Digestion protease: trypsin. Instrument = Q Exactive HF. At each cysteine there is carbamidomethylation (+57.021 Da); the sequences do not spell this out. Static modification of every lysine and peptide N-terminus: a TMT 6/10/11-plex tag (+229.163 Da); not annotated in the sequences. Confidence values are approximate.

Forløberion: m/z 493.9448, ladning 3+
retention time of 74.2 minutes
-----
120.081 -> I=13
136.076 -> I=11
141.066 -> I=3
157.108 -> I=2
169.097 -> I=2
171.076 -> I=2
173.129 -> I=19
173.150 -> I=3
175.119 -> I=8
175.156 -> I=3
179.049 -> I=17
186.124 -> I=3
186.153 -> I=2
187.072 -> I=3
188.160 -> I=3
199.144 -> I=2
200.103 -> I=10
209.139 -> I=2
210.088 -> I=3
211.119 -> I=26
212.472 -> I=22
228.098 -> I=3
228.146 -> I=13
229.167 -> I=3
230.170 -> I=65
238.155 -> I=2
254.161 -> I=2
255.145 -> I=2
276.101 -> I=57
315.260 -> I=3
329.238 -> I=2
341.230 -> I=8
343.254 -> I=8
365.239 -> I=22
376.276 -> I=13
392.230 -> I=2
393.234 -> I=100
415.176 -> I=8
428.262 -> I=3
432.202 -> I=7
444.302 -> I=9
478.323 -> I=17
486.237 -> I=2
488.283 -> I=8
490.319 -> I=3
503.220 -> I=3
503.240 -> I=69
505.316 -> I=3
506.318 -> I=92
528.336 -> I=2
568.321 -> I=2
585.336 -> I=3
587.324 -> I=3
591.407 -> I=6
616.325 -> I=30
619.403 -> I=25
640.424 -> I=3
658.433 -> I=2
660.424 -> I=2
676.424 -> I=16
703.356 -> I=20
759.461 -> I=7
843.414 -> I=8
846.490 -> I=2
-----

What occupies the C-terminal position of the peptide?
Residue: cysteine (C).

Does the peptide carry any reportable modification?
No modification to report.

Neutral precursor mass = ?
From (m/z − 1.00728) × 3 we get 1478.813 Da.

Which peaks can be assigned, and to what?
imm. Y (136.08); y(1) (179.05); internal AR (228.15); cleaved tag (230.17); internal RP (254.16); y(2) (276.10); internal LAR (341.23); a(1) (365.24); b(1) (393.23); y(3)-NH3 (415.18); internal SLAR (428.26); y(3) (432.20); a(2) (478.32); y(4) (503.24); b(2) (506.32); a(3) (591.41); y(5) (616.33); b(3) (619.40); b(4) (676.42); y(6) (703.36); b(5)-H2O (759.46); y(8)-H2O (843.41); b(6)-H2O (846.49)

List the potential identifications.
{"YLLGTSLARPC": 0.99}

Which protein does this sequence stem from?
Argininosuccinate synthase (Ass1, P16460), residues 87 to 97.

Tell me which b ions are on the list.
b1, b2, b3 and b4.

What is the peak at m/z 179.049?
You are looking at y(1) at m/z 179.049, which corresponds to the last residue (C), charge 1+.

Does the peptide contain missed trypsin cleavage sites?
Missed sites: 0.